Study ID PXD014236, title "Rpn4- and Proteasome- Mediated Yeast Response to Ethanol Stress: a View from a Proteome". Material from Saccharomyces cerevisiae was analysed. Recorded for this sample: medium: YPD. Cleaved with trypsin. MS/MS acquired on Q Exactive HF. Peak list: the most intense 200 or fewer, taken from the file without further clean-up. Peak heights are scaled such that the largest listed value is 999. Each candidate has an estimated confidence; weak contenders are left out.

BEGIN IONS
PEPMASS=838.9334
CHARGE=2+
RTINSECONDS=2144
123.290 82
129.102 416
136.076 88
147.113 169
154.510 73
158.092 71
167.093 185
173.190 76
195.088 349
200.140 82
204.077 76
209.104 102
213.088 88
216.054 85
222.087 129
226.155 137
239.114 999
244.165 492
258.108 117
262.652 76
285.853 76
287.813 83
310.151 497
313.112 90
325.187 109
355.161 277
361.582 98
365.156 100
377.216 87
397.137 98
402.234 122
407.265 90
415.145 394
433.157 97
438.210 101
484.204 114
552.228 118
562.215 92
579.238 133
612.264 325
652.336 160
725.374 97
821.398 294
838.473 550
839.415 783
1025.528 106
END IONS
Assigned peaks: 147.11 = y1, 244.17 = y2, 1025.53 = y9, 239.11 = b2, 310.15 = b3, 438.21 = b4, 652.34 = b6, 129.10 = y1-18, 226.16 = y2-18, 355.16 = internal-PEQ, 484.20 = internal-PEQE, 612.26 = internal-PEQEQ
Best hit: THAQLTPEQEQGIPK
Match probability: 90%
Runners-up: none in contention
Modified residues: none; Molecular formula: C72H117N21O25; Precursor mass error: -0.4 ppm; Explained intensity: 42%; Bond coverage: 6 of 14; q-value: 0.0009; From protein: Ribosome biogenesis protein SSF1 (SSF1, P38789); Position in protein: 10-24; Order taken from the database: T1-H2, L5-T6, P7-I13